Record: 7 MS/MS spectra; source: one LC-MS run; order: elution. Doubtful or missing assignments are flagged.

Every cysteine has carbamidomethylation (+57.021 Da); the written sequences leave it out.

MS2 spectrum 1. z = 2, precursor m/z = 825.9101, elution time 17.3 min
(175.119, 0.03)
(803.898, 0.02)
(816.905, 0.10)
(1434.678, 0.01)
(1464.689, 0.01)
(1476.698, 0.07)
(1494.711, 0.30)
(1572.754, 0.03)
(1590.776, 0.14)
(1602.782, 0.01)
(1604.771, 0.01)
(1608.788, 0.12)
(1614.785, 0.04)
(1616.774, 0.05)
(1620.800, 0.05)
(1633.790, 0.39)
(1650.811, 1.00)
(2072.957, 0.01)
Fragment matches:
175.119 → y1 +R
1494.711 → y15
1476.698 → b15
816.905 → prec-H2O^2
1650.811 → prec
Top candidate: RMFGGPGTASRPSSSR, 60% / anything else, 40%

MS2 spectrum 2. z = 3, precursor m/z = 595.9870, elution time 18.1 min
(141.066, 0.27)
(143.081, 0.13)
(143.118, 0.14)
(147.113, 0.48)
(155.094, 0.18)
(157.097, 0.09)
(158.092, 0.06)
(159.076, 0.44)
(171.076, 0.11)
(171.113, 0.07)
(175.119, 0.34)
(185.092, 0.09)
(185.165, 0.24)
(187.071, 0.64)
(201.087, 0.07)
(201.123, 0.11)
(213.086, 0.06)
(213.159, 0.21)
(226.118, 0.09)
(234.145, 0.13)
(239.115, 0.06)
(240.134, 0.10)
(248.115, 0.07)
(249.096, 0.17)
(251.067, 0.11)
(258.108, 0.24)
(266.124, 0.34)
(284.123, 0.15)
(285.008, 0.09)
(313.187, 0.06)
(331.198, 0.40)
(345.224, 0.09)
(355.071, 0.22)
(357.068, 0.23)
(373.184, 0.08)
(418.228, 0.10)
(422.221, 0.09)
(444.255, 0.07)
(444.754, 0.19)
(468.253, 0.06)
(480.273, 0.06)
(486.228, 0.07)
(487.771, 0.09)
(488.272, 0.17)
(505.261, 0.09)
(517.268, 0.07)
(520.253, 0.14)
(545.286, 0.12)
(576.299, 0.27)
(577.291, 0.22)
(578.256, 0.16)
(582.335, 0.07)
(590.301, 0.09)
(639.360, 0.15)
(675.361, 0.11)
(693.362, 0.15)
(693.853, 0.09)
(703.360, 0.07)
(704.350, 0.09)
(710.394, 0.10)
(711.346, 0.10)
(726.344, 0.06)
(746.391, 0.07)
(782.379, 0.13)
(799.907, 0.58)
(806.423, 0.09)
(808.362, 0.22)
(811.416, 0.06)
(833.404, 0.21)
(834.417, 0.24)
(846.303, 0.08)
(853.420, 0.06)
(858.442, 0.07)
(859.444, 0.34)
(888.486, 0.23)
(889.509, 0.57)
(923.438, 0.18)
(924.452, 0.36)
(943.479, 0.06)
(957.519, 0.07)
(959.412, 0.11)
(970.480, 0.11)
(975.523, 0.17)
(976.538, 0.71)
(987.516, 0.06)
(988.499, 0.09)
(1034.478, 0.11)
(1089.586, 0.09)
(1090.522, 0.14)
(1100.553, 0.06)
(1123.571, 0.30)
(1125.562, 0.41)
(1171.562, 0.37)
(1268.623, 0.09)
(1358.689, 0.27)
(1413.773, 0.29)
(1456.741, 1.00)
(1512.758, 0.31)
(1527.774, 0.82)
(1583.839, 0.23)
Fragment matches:
175.119 → y1 +R
582.335 → y6
639.360 → y7 +G
710.394 → y8 +A
468.253 → y10^2 +PQ
1089.586 → y12 +PG
545.286 → y12^2
1413.773 → y15 +PRA
373.184 → b3 +SER
1358.689 → b14
1512.758 → b16 +PG
806.423 → b17^2 +V
158.092 → y1-NH3
693.362 → y8-NH3
834.417 → b8-NH3
590.301 → prec-NH3^3
Top candidate: SERPRAPGPQAGPGPGVR, 90%
Molecular formula: C75H124N28O23

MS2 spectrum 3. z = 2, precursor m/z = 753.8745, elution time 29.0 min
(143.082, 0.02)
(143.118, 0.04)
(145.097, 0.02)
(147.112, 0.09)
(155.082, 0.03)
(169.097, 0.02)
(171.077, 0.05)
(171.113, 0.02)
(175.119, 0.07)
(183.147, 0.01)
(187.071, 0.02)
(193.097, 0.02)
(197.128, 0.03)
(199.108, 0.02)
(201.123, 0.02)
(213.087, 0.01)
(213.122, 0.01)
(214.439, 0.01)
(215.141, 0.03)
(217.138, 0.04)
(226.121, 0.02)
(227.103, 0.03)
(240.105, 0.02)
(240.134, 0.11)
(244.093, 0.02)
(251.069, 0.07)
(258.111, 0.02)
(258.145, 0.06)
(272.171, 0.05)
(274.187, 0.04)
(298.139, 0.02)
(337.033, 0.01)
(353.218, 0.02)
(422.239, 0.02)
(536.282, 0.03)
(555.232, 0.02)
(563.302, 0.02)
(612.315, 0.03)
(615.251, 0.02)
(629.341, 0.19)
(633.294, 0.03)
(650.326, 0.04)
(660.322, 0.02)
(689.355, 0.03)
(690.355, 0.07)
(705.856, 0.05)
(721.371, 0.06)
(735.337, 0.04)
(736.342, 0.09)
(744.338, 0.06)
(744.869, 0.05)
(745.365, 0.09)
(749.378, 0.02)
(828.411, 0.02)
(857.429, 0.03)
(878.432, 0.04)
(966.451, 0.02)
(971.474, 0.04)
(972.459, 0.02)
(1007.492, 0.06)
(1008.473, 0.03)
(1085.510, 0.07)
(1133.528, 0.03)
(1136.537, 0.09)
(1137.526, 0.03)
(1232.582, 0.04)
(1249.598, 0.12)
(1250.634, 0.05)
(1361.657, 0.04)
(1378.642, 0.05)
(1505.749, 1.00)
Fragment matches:
147.112 → y1 +K
422.239 → y3 +FQ
536.282 → y4 +N
650.326 → y5 +N
878.432 → y7 +EV
1007.492 → y8 +E
1136.537 → y9 +E
1249.598 → y10 +L
1378.642 → y11 +E
258.145 → b2 +KE
857.429 → b7
971.474 → b8 +N
1085.510 → b9 +N
1232.582 → b10 +F
633.294 → y5-NH3
240.134 → b2-H2O
353.218 → b3-H2O
744.869 → prec-H2O^2
745.365 → prec-NH3^2
Top candidate: KELEEEVNNFQK, 99%
Molecular formula: C65H103N17O24

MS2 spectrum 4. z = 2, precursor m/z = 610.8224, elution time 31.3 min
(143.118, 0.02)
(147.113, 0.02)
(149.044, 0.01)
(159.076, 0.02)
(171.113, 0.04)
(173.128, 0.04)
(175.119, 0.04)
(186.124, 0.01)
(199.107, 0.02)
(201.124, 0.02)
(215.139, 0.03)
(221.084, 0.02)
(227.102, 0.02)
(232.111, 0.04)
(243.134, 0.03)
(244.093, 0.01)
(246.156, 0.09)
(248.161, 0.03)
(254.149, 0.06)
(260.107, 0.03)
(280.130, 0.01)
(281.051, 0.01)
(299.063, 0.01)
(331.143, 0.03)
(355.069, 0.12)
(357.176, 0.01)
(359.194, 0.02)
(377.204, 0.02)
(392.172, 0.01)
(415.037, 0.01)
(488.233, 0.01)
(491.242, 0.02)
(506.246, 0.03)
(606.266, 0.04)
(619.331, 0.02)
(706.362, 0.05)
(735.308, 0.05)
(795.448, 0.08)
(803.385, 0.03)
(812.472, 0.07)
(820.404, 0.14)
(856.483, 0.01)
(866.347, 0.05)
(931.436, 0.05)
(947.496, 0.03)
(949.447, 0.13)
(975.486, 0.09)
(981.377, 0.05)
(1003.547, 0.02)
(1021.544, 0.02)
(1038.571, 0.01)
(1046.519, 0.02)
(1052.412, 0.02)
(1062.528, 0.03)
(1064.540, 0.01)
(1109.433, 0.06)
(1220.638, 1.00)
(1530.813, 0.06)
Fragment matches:
175.119 → y1 +R
246.156 → y2 +A
812.472 → y7
1038.571 → y9 +PE
280.130 → b3 +[Gln->pyro-Glu]-QAP
975.486 → b9
1046.519 → b10 +A
795.448 → y7-NH3
1021.544 → y9-NH3
947.496 → a9
1220.638 → prec
Top candidate: [Gln->pyro-Glu]-QAPEPLRAEAR, 90%
Molecular formula: C52H85N17O17
Likely interfering peptide: LGADMEDVCGR (2+, m/z 611.76): b2 171.113, b4 357.176, y3 392.172, y4 491.242, y5 606.266, y6 735.308, y7 866.347, y8 981.377, y9 1052.412, y10 1109.433

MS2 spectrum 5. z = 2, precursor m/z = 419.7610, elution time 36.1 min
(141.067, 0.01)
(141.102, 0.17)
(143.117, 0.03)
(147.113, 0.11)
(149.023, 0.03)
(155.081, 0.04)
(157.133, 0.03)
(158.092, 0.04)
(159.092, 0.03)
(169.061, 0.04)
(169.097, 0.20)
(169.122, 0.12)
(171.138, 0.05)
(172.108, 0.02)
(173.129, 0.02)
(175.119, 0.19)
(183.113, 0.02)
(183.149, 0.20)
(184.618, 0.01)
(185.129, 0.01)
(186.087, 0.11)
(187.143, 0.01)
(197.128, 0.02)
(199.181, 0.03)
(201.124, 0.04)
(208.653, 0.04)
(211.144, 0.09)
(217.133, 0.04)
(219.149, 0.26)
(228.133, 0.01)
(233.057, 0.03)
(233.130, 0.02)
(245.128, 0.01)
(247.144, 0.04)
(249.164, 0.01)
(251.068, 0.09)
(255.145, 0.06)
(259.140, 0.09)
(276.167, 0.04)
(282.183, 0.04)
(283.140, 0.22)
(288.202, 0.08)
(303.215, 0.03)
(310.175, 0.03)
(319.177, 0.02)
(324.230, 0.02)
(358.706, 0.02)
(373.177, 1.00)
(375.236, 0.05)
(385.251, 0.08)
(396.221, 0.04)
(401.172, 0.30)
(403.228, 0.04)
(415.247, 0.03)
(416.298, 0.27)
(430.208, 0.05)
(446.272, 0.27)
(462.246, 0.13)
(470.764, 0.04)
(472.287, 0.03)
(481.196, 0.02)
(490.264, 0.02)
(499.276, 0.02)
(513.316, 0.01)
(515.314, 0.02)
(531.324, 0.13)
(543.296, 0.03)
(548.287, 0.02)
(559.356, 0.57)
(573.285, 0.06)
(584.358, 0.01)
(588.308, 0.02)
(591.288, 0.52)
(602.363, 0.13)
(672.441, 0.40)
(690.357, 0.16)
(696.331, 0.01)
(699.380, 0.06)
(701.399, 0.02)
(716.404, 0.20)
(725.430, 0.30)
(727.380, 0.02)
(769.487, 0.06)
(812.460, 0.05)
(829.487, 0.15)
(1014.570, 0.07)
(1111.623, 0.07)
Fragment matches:
175.119 → y1 +R
288.202 → y2 +L
403.228 → y3 +D
531.324 → y4 +K
725.430 → y6 +PP
211.144 → b2 +LP
276.167 → b5^2 +PKD
158.092 → y1-NH3
513.316 → y4-H2O
183.149 → a2
Top candidate: LPPKDLR, 90%
Molecular formula: C38H67N11O10
Likely interfering peptide: FPGQLNADLRK (3+, m/z 420.23): y1 147.113, b2 245.128, y2 303.215, y3 416.298, b4 430.208, b5 543.296, y5 602.363, y6 716.404, y7 829.487, y9 1014.570, y10 1111.623

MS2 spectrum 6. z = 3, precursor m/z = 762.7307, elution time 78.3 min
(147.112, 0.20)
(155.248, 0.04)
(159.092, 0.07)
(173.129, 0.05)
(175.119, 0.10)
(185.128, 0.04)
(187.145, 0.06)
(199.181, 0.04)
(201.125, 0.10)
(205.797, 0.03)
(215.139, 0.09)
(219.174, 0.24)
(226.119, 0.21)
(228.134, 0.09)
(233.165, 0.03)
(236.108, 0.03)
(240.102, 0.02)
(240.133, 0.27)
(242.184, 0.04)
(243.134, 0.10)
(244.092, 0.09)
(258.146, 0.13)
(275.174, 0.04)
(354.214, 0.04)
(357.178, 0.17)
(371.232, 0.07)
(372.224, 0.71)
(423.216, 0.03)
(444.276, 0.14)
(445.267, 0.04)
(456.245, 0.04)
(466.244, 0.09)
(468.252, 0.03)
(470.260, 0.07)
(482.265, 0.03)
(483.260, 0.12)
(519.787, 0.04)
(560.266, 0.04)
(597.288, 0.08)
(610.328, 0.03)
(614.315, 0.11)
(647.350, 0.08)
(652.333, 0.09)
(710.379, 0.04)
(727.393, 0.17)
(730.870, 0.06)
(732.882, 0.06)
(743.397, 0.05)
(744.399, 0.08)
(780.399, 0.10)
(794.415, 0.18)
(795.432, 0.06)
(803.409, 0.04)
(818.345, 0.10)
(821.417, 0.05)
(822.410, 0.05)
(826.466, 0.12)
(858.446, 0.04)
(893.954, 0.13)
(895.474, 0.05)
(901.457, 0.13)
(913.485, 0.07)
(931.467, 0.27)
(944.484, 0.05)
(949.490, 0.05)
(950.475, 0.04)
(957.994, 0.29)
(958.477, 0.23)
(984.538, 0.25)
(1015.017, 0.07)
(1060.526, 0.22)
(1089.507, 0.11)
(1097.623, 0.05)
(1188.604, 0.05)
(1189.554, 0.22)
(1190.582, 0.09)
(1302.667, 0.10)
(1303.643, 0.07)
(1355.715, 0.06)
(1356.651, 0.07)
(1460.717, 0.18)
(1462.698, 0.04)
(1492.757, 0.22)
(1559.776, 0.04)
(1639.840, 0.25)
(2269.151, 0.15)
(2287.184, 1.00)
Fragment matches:
147.112 → y1 +K
275.174 → y2 +Q
372.224 → y3 +P
647.350 → y5 +FQ
794.415 → y6 +F
931.467 → y7 +H
466.244 → y7^2
1060.526 → y8 +E
1189.554 → y9 +E
1302.667 → y10 +I
1460.717 → y12 +SA
730.870 → y12^2
1559.776 → y13 +V
780.399 → y13^2
901.457 → y15^2 +EL
958.477 → y16^2 +N
1015.017 → y17^2 +L
258.146 → b2 +KE
371.232 → b3 +L
614.315 → b5 +NE
727.393 → b6 +L
826.466 → b7 +V
913.485 → b8 +S
984.538 → b9 +A
1097.623 → b10 +I
1355.715 → b12 +EE
1492.757 → b13 +H
1639.840 → b14 +F
893.954 → b15^2 +F
957.994 → b16^2 +Q
354.214 → y3-H2O
483.260 → y4-NH3
1356.651 → y11-NH3
949.490 → y16-H2O^2
240.133 → b2-H2O
468.252 → b4-NH3
597.288 → b5-NH3
710.379 → b6-NH3
895.474 → b8-H2O
185.128 → int(AI)
215.139 → int(EL-CO)
226.119 → int(QP)
228.134 → int(LN)
243.134 → int(EL)
244.092 → int(NE)
357.178 → int(ELN)
456.245 → int(NELV)
470.260 → int(LNEL)
560.266 → int(HFFQ)
Top candidate: KELNELVSAIEEHFFQPQK, 99%
Molecular formula: C104H160N26O32

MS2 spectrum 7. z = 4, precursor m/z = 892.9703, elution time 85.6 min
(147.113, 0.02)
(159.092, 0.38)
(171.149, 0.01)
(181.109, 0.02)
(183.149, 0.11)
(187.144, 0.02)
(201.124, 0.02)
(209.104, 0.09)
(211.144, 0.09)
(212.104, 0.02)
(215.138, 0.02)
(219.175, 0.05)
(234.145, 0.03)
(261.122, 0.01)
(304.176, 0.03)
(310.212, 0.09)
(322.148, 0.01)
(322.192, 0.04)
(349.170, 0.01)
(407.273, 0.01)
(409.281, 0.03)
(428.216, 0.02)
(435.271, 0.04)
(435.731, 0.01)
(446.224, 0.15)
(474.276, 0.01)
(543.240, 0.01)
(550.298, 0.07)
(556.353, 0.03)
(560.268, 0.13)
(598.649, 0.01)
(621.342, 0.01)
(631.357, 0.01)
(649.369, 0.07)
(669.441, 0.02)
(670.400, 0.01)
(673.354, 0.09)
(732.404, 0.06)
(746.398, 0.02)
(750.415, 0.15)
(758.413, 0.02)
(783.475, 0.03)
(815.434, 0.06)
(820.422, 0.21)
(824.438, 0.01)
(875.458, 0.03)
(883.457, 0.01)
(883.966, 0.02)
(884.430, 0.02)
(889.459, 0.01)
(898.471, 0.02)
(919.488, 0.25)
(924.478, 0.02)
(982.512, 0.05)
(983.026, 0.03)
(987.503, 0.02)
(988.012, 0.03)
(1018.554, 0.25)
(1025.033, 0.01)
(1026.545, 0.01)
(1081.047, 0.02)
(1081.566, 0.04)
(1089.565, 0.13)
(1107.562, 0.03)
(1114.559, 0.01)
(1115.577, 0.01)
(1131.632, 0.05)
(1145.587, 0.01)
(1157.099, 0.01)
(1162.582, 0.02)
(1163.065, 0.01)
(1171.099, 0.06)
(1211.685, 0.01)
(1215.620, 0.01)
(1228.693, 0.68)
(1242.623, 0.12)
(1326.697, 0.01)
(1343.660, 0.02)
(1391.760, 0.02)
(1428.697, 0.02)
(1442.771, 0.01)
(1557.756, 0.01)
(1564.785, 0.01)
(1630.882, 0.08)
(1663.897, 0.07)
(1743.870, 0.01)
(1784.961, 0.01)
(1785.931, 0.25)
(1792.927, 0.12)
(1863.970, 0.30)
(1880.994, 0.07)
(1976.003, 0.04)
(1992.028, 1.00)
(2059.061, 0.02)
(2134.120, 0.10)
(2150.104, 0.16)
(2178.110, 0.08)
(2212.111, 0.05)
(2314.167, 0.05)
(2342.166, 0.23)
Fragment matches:
147.113 → y1 +K
234.145 → y2 +S
349.170 → y3 +D
446.224 → y4 +P
560.268 → y5 +N
673.354 → y6 +L
820.422 → y7 +F
919.488 → y8 +V
1018.554 → y9 +V
1228.693 → y11 +PI
1391.760 → y12 +Y
209.104 → b2 +HA
322.192 → b3 +L
435.271 → b4 +L
550.298 → b5 +D
649.369 → b6 +V
750.415 → b7 +T
758.413 → b14^2
815.434 → b15^2 +N
1792.927 → b16 +Y
1863.970 → b17 +A
1992.028 → b18 +Q
2178.110 → b19 +W
1089.565 → b19^2
1171.099 → b20^2 +Y
428.216 → y4-H2O
543.240 → y5-NH3
2150.104 → y18-NH3
304.176 → b3-H2O
631.357 → b6-H2O
732.404 → b7-H2O
987.503 → b18-H2O^2
988.012 → b18-NH3^2
1081.047 → b19-NH3^2
1162.582 → b20-NH3^2
181.109 → a2
183.149 → int(PI-CO)
201.124 → int(VT)
211.144 → int(PI)
212.104 → int(PN)
261.122 → int(YP)
310.212 → int(PIV)
409.281 → int(PIVV)
556.353 → int(PIVVF)
159.092 → imm(W)
Top candidate: HALLDVTPNAVDRLNYAQWYPIVVFLNPDSK, 99%
Molecular formula: C166H250N42O46

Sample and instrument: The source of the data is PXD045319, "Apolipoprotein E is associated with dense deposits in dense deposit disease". The sample was obtained from Homo sapiens. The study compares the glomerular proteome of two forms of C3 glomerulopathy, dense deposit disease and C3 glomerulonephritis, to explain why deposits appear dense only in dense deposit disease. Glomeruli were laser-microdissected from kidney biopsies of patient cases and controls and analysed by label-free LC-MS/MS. Sample conditions: material: laser-microdissected glomeruli (FFPE kidney biopsy); clinical group: C3 glomerulonephritis. The digestion used trypsin.